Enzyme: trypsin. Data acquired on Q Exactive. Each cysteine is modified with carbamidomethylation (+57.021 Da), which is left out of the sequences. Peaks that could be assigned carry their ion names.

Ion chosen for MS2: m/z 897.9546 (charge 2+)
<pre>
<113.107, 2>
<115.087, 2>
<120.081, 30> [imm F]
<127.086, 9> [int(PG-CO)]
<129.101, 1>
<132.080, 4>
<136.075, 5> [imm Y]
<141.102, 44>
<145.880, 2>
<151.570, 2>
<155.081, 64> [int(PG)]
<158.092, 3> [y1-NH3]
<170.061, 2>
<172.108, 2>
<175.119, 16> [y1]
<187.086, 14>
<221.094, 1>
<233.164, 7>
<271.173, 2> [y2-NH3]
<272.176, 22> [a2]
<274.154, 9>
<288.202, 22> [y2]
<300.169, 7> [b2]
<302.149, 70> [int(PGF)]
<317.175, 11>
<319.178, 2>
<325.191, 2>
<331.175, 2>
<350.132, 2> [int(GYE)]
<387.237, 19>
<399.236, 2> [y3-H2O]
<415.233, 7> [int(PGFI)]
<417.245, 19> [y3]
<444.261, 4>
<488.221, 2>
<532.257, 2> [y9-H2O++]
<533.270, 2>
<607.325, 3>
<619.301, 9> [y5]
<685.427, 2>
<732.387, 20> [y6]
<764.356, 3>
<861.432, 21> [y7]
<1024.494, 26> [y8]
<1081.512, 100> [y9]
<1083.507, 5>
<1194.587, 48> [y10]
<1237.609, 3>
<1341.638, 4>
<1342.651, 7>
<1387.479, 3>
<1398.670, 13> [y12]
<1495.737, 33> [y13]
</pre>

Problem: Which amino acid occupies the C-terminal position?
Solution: Arginine, i.e. R.

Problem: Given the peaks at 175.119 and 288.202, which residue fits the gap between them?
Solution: Gap 113.083: leucine or isoleucine (L/I), residue mass 113.084.

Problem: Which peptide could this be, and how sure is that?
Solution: LWPGFIGYELSDEIR
Posterior probability: 0.98